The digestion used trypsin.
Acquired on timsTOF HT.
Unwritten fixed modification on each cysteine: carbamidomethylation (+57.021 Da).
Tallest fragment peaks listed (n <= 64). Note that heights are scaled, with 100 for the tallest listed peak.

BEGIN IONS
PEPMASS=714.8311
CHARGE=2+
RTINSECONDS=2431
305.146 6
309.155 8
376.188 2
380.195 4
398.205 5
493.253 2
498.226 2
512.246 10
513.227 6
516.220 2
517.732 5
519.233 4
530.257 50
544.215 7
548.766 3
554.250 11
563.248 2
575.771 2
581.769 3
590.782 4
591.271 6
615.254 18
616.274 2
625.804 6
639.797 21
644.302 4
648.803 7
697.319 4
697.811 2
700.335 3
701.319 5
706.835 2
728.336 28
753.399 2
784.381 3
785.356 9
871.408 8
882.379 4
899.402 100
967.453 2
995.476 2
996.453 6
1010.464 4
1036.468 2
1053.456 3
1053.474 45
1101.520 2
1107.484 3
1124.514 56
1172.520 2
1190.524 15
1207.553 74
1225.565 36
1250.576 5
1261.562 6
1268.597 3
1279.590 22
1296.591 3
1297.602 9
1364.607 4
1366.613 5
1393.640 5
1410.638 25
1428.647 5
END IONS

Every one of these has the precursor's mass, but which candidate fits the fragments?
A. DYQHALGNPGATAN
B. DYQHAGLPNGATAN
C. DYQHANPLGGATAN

A - DYQHALGNPGATAN. Matched b and y ions stand at 15 for A, 12 for B and 10 for C.

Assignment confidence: secure
Assignments: 305.146 y3, 398.205 int(PGATA), 512.246 y6-H2O, 513.227 y6-NH3, 516.220 a4, 530.257 y6, 544.215 b4, 554.250 b11-NH3++, 615.254 b5, 639.797 b13-H2O++, 644.302 y7, 648.803 b13++, 701.319 y8, 728.336 b6, 785.356 b7, 871.408 a8, 882.379 b8-NH3, 899.402 b8, 996.453 b9, 1053.474 b10, 1107.484 b11-NH3, 1124.514 b11, 1207.553 b12-H2O, 1225.565 b12, 1268.597 a13, 1296.591 b13, 1428.647 prec